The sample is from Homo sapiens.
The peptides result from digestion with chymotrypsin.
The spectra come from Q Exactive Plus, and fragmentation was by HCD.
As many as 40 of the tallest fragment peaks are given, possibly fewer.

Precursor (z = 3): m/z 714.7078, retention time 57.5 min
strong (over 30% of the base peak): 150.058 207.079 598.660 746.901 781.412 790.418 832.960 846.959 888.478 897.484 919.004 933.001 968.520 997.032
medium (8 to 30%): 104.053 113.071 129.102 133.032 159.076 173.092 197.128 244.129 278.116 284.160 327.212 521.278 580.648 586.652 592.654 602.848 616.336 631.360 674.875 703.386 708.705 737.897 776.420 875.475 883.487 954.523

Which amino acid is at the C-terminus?
It is methionine (M).

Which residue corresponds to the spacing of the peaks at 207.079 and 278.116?
The distance between the peaks is 71.037, which fits the residue mass of alanine (A), 71.037.

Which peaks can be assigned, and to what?
104.053 M immonium, 150.058 y1, 173.092 TA internal, 207.079 y2, 244.129 TAA internal, 278.116 y3, 327.212 b3, 602.848 b12++, 631.360 b13++, 674.875 b14++, 703.386 b15++, 708.705 prec-H2O+++, 737.897 b16-H2O++, 746.901 b16++, 781.412 b17-H2O++, 790.418 b17++, 846.959 b18++, 888.478 b19-H2O++, 897.484 b19++, 933.001 b20++, 968.520 b21++, 997.032 b22++

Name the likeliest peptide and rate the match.
GLRPAPAGRLSQGSGSSITAAGM
Probability correct: 0.99

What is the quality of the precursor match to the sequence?
The mass error is +0.2 ppm, as the calculated m/z is 714.7077.